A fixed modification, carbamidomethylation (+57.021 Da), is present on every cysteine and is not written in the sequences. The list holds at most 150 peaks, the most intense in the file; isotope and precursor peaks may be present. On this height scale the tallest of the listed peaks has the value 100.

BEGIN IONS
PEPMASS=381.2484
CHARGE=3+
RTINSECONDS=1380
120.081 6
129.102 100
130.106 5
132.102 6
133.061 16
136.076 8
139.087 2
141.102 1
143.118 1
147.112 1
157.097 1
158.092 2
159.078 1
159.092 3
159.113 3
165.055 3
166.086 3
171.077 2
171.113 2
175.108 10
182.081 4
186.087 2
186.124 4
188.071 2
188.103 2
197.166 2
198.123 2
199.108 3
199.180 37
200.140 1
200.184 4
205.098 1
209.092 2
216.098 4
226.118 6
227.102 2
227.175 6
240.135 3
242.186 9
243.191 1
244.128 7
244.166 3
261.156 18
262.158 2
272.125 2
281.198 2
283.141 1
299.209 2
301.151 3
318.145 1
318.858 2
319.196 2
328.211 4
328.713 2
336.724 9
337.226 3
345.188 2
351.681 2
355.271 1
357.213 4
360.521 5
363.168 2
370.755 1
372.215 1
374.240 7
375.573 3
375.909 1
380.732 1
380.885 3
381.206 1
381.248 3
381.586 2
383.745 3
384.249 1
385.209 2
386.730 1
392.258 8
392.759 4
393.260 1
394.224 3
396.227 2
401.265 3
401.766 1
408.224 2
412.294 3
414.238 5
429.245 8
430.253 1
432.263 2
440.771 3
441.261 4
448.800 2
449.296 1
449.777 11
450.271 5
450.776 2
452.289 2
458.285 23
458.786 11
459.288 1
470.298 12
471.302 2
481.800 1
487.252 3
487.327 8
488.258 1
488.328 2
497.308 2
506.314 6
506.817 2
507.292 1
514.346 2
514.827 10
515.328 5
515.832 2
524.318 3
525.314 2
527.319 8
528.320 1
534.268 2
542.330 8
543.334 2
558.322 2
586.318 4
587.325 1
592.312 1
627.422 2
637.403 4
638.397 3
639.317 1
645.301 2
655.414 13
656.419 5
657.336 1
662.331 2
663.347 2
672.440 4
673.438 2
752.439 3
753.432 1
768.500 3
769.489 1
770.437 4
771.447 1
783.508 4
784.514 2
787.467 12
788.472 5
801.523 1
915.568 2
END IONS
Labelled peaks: 133.061 (y1), 261.156 (y2), 374.240 (y3), 487.327 (y4), 244.166 (y4²⁺), 672.440 (y6), 336.724 (y6²⁺), 787.467 (y7), 915.568 (y8), 458.285 (y8²⁺), 514.827 (y9²⁺), 227.175 (b2), 355.271 (b3), 470.298 (b4), 527.319 (b5), 655.414 (b6), 328.211 (b6²⁺), 768.500 (b7), 244.128 (y2-NH3), 357.213 (y3-NH3), 770.437 (y7-NH3), 506.314 (y9-NH3²⁺), 452.289 (b4-H2O), 637.403 (b6-H2O), 199.180 (a2), 627.422 (a6), 375.573 (parent-NH3³⁺), 381.248 (parent³⁺), 186.124 (internal GK), 242.186 (internal IK), 299.209 (internal GKL), 301.151 (internal KDG), 412.294 (internal GKLI), 414.238 (internal IKDG), 429.245 (internal KDGK), 200.184 (a2 isotope), 243.191 (internal IK isotope), 262.158 (y2 isotope), 328.713 (b6²⁺ isotope), 337.226 (y6²⁺ isotope), 375.909 (parent-NH3³⁺ isotope), 381.586 (parent³⁺ isotope), 458.786 (y8²⁺ isotope), 459.288 (y8²⁺ 2nd isotope), 471.302 (b4 isotope), 488.328 (y4 isotope), 506.817 (y9-NH3²⁺ isotope), 515.328 (y9²⁺ isotope), 515.832 (y9²⁺ 2nd isotope), 528.320 (b5 isotope), 656.419 (b6 isotope), 673.438 (y6 isotope), 771.447 (y7-NH3 isotope), 788.472 (y7 isotope)
Interpretation: LIKDGKLIKN, near certain
Precursor error: +0.3 ppm
Backbone bonds with an ion: 9 of 9
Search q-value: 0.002
From protein: Large ribosomal subunit protein uL3 (RPL3, P39023)
Residues: 292-301
Taxon: Homo sapiens
Precursor neutral mass: 1140.723 Da
Termini: one end was not made by the enzyme
Residues the ladder does not order: none

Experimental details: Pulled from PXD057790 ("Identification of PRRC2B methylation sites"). The origin of the sample is Homo sapiens. Anti-HA immunoprecipitation from HEK 293T cells; S-trap digestion with chymotrypsin, reduction and alkylation, Oasis HLB cleanup; nanoAcquity nanoLC on Q Exactive Plus, DDA Top10; Proteome Discoverer search for arginine methylation. Experimental condition: strain: HEK 293T; extract: chymotrypsin digest. Digestion of the proteins employed chymotrypsin. Fragmentation was done with HCD.